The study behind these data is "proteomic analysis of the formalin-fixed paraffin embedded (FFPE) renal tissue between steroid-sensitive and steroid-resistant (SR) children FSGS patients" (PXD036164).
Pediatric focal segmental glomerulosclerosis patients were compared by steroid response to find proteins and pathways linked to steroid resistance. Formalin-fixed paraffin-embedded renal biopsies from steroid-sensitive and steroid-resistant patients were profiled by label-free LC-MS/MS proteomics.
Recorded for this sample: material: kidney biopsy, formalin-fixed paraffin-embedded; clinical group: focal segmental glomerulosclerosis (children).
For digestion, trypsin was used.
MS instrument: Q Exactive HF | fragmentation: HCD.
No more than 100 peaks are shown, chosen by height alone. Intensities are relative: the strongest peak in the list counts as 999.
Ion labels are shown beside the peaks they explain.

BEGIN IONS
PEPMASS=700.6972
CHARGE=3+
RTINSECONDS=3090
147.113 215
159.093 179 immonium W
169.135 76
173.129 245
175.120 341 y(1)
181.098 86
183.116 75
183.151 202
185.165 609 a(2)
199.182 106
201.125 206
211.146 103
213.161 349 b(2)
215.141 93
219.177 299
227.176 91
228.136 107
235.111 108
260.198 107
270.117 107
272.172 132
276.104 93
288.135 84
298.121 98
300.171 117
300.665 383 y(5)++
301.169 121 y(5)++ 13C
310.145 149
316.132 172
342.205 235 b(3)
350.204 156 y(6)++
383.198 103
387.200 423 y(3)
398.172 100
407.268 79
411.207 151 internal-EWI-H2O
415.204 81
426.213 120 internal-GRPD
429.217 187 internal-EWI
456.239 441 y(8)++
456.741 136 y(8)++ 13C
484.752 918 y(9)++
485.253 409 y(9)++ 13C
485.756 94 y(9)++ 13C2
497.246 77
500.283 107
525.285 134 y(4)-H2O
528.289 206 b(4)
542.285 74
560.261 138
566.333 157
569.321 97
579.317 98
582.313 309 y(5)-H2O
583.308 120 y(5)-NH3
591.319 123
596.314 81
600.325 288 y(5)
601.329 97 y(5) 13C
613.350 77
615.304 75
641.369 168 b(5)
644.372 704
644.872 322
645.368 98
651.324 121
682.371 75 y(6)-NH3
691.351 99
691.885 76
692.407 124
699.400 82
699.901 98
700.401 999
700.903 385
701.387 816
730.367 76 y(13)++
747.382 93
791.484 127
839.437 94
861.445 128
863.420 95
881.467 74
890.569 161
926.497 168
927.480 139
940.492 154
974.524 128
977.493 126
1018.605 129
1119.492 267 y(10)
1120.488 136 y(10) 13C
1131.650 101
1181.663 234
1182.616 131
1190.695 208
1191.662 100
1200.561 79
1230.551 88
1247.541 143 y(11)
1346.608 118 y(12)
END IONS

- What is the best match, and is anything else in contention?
  LVEWIIVQC[+47.9847]GPDVGRPDR - 90%

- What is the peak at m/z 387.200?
  The signal at m/z 387.200 corresponds to y(3), namely the last 3 residues (PDR), charge 1+.

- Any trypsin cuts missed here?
  None were missed.